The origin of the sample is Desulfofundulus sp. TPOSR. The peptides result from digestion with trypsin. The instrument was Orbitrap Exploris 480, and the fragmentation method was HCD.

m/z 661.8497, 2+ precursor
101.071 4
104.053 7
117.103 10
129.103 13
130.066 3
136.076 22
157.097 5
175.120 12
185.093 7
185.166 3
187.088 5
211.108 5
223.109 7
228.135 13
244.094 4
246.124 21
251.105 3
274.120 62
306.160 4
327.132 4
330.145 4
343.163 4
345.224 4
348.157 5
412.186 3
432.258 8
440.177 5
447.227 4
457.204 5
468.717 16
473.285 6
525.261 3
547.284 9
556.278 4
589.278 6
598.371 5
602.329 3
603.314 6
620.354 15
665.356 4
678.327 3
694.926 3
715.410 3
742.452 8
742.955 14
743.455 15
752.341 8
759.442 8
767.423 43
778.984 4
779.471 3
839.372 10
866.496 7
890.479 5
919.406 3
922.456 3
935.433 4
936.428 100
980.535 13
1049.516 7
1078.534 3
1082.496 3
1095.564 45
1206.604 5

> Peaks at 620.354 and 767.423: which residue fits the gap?
Observed difference: 147.069. Matching residue: phenylalanine (F). Residue mass: 147.068.

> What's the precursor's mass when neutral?
It comes to 1321.685 Da, via (m/z − 1.00728) × 2.

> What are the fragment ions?
y9 1095.564
y6 767.423
y5 620.354
b2 228.135
y8 980.535
y1 175.120
y7 866.496
b9 1049.516
y4 473.285
b2-NH3 211.108
y10-NH3 1206.604
b4 457.204
b4-NH3 440.177
b3 343.163
y3 345.224
Q immonium 101.071
b5 556.278
y9-NH3 1078.534

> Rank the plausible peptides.
VQDNVFFQAVR
Match confidence: near certain, 99%

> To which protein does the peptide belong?
4Fe-4S dicluster domain-containing protein (SAMN02745219_00971, A0A1M6DM77, Desulfofundulus thermosubterraneus), residues 240 to 250.